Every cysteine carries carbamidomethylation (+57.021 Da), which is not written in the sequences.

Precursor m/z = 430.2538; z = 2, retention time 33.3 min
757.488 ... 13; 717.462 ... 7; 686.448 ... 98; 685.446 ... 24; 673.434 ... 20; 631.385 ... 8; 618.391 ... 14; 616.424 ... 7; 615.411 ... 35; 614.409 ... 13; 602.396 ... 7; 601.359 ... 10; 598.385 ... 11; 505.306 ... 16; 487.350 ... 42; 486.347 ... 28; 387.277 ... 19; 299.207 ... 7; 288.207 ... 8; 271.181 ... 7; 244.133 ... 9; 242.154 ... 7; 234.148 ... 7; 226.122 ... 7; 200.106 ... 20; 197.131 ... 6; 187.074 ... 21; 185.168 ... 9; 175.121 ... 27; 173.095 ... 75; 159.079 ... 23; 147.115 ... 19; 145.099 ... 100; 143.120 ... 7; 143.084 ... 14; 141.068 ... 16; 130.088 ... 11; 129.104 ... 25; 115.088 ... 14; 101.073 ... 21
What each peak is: 159.08 = a2, 187.07 = b2, 673.43 = y6, 147.12 = y1, 130.09 = y1-NH3, 602.40 = y5
Candidates:
- GEALQTLK - probable, 90%
Calculated monoisotopic mass: 858.4811 Da | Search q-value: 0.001 | From protein: 16S rRNA (Guanine(966)-N(2))-methyltransferase RsmD (rsmD, A0A1D2KPV4) | Position in protein: 98-105 | Residues whose order the peaks leave open: G1-E2, L4-L7

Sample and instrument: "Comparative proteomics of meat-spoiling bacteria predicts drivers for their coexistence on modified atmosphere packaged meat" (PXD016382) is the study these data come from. Five meat-spoiling bacteria (Brochothrix thermosphacta and four lactic acid bacteria of the genera Carnobacterium and Leuconostoc) were grown in a meat simulation medium under constant aeration with air, 100% N2, 30% CO2/70% O2 or 30% CO2/70% N2. The study asks how oxygen and carbon dioxide reshape each species' proteome, using label-free quantitative proteomics of exponential-phase cells from triplicate cultures. Proteolysis: trypsin. Recorded with HCD fragmentation (instrument: Q Exactive HF-X).